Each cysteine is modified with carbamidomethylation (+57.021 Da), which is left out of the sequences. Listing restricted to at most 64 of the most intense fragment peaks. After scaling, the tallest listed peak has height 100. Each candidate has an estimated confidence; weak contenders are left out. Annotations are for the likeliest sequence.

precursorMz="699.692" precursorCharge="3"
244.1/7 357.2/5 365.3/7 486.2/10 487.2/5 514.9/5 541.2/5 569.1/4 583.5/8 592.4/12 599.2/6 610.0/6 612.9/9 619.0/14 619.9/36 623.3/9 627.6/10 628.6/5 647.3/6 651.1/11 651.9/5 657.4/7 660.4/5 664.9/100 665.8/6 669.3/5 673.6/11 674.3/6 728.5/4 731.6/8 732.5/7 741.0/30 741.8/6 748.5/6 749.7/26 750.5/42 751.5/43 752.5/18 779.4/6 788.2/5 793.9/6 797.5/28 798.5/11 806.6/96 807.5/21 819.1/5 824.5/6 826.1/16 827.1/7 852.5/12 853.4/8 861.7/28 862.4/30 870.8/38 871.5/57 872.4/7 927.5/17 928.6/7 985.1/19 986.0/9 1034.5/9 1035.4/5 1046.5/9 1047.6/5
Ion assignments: 541.2 is y5, 751.5 is y7, 852.5 is y8, 1046.5 is y10, 592.4 is y11(2+), 749.7 is y14(2+), 806.6 is y15(2+), 870.8 is y16(2+), 927.5 is y17(2+), 985.1 is y18(2+), 244.1 is b3, 357.2 is b4, 486.2 is b5, 599.2 is b6, 728.5 is b7, 623.3 is b12(2+), 673.6 is b13(2+), 583.5 is y11-H2O(2+), 741.0 is y14-H2O(2+), 797.5 is y15-H2O(2+), 664.9 is b13-H2O(2+), 619.0 is y17(3+) or y12-H2O(2+), 752.5 is y7 M+1, 853.4 is y8 M+1, 1047.6 is y10 M+1
Suggested sequence: GADLEIEDAHGHTPLTLAAR[Label:13C(6)15N(4)] (near certain, 99%)
Modifications: a heavy SILAC label on R20
Molecular formula: C83[13C]6H143N23[15N]4O31
Explained intensity: 55%
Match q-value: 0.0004
Source protein: Ankyrin repeat domain-containing protein 50 (ANKRD50, Q9ULJ7)
Species: Homo sapiens
Measured neutral mass: 2096.054 Da

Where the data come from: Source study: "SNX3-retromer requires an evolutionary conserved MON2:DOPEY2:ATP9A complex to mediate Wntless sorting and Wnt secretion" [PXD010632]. The sample was prepared from Homo sapiens. The study identifies interaction partners of the retromer-associated sorting nexin SNX3 in human cells to understand how SNX3-retromer sorts the Wnt chaperone Wntless. GFP, GFP-SNX3 and GFP-SNX12 expressing RPE-1 cells were SILAC-labelled, immunoisolated with GFP traps, pooled and analysed together in one multiplexed LC-MS/MS dataset. enzyme=trypsin. The measurements used LTQ Orbitrap Velos as the mass spectrometer and CID for fragmentation. Fragment tolerance: 0.5 m/z.